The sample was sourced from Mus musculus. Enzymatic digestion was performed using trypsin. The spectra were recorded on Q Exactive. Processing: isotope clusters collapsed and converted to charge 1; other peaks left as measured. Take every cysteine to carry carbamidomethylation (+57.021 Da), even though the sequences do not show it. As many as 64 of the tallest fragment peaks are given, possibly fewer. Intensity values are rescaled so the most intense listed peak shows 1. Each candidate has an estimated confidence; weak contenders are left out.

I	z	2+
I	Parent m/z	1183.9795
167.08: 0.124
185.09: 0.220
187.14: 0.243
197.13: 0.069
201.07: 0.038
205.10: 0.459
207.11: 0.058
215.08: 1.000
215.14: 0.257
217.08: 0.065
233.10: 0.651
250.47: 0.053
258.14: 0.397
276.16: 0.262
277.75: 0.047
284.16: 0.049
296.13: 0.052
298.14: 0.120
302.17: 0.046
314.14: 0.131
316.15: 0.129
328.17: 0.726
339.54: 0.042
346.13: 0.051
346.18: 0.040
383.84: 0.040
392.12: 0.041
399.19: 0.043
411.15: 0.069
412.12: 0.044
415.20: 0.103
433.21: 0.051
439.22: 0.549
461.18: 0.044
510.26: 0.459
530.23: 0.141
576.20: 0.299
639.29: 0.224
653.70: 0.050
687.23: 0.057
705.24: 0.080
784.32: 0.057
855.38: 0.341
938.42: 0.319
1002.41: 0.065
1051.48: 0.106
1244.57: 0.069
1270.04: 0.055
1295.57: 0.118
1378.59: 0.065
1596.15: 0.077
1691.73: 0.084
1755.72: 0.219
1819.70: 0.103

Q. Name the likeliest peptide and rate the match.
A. {"MTLSDPSEM(+15.99)DELM(+15.99)SEEAYEK": "confident, 99%"}

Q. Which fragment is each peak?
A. internal-PS-H2O (167.08), internal-PS (185.09), internal-TL-CO (187.14), internal-TL-H2O (197.13), a2 (205.10), b2-H2O (215.08), internal-TL (215.14), internal-SE (217.08), b2 (233.10), y2-H2O (258.14), y2 (276.16), internal-TLS-H2O (284.16), internal-PSE-H2O (296.13), internal-LSD-H2O (298.14), internal-TLS (302.17), internal-PSE (314.14), internal-LSD (316.15), b3-H2O (328.17), internal-SEE (346.13), b3 (346.18), b4-H2O (415.20), b4 (433.21), y3 (439.22), y4 (510.26), b5-H2O (530.23), internal-PSEM(+15.99)D (576.20), y5 (639.29), internal-PSEM(+15.99)DE (705.24), y7 (855.38), y8 (1002.41), y11-CH4SO (1295.57), y15-CH4SO (1755.72)

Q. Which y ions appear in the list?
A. y2, y3, y4, y5, y7 and y8.